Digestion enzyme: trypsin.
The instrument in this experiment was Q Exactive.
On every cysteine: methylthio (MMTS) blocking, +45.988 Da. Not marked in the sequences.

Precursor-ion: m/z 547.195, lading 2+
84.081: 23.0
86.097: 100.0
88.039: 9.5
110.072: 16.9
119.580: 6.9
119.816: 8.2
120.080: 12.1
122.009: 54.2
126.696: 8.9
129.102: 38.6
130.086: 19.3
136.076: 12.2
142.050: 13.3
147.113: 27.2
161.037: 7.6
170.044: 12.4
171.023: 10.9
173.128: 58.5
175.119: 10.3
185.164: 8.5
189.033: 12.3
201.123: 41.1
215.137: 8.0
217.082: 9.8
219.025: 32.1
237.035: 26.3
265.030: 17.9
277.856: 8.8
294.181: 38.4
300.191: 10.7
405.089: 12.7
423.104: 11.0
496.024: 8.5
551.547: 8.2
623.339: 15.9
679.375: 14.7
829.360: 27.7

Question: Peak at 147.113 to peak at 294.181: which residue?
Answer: It works out to 147.068, which fits phenylalanine (F) (residue mass 147.068).

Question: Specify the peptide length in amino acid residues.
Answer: Peptide length = 9 residues.

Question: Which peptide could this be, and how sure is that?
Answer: CDGCSEIFK, 0.99

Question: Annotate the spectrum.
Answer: {"immonium L/I": 86.10, "a1": 122.01, "y1-H2O": 129.10, "y2": 294.18, "y7": 829.36, "y1": 147.11, "a2": 237.04, "immonium K-NH3": 84.08, "y1-NH3": 130.09, "b2": 265.03, "y5": 623.34, "immonium F": 120.08, "internal SE": 217.08, "immonium D": 88.04}

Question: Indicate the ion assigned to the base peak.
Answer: The peak at m/z 86.097 belongs to immonium L/I, i.e. the immonium ion of leucine or isoleucine.